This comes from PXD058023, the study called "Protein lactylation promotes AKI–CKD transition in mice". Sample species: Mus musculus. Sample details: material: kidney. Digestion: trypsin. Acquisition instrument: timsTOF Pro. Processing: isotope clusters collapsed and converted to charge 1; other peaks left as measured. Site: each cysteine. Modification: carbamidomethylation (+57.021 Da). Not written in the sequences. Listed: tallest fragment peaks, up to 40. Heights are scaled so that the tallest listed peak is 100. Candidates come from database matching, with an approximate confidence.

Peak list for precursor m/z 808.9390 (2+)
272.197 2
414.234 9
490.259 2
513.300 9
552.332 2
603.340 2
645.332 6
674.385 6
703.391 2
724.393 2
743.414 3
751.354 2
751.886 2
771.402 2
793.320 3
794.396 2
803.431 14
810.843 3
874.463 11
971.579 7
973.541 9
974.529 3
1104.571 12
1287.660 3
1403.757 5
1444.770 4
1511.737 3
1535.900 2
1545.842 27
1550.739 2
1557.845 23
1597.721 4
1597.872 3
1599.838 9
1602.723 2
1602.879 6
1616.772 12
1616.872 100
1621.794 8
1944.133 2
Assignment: VNK[Lactyl]VMVAEALDISR, probability 75%
Observed mass: 1615.863 Da
Annotation:
414.234	b_3
490.259	y_4
513.300	b_4
603.340	y_5
674.385	y_6
743.414	b_6
803.431	y_7
874.463	y_8
973.541	y_9
1104.571	y_10
1403.757	y_12
1616.872	precursor